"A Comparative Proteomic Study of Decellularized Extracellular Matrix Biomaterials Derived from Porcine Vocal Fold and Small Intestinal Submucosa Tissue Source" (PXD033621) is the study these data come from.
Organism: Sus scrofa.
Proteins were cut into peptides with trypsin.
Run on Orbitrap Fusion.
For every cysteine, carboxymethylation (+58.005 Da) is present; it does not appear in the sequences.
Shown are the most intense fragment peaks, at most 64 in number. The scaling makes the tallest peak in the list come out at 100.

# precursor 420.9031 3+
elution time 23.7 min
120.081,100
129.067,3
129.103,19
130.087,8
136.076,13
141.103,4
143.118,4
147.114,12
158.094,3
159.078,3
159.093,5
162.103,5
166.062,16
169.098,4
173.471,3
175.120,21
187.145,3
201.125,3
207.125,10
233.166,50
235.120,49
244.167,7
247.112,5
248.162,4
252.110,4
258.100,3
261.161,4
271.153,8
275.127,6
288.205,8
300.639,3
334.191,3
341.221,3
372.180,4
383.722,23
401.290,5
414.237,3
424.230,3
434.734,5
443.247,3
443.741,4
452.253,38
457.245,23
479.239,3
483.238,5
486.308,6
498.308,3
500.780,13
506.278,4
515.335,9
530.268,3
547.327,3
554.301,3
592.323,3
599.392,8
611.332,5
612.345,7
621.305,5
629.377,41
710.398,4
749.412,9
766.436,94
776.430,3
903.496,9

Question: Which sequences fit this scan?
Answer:
- FLPHHNNLLR, almost certain

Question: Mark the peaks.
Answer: 120.08: F immonium | 766.44: y6 | 233.17: a2 | 235.12: internal PH | 629.38: y5 | 452.25: y7++ | 383.72: y6++ | 175.12: y1 | 500.78: y8++ | 207.13: internal PH-CO | 515.34: y4 | 903.50: y7 | 749.41: y6-NH3 | 288.21: y2 | 612.35: y5-NH3 | 275.13: internal HH | 401.29: y3 | 261.16: b2 | 372.18: internal PHH | 443.74: y7-NH3++ | 252.11: internal HN | 334.19: y8+++ | 479.24: internal HNNL | 498.31: y4-NH3 | 341.22: internal NLL | 158.09: y1-NH3